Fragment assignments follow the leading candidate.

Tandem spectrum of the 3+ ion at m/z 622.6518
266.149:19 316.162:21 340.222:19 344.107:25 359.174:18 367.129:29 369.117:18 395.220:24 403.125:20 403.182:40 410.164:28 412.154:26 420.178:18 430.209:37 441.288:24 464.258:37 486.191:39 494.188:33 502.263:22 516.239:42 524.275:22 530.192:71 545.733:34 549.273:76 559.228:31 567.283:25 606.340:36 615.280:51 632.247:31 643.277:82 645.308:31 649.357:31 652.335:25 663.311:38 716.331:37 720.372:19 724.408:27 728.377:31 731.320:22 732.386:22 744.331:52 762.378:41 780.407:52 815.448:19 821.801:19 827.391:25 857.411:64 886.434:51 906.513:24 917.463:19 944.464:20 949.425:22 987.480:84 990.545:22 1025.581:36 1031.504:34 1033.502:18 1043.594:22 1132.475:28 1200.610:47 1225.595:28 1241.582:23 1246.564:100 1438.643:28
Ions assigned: y8 886.434 | y9 987.480 | y14²⁺ 728.377 | b6 567.283 | y3-NH3 340.222 | b6-H2O 549.273 | b8-H2O 762.378
Proposed sequence: QQGPVGVNVTYGGDHIPK 0.90
Modified residues: none | Calculated mass: 1864.9432 Da | Matched intensity: 15% | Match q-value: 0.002 | Protein: Filamin-A (Flna, Q8BTM8) | Protein positions: 941-958

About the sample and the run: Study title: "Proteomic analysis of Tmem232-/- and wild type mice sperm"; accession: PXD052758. The sample was obtained from Mus musculus. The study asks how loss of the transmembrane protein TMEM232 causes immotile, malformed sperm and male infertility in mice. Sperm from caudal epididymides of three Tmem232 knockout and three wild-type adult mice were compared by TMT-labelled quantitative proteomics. Conditions of this sample: material: sperm from caudal epididymis; time: 8 weeks old; multiplexed genotypes: Tmem232 knockout and wild type. The peptides come from proteins digested with trypsin. The mass spectrometer used for acquisition was timsTOF Pro. Fragment peaks have been charge-reduced to 1+ wherever their charge could be determined.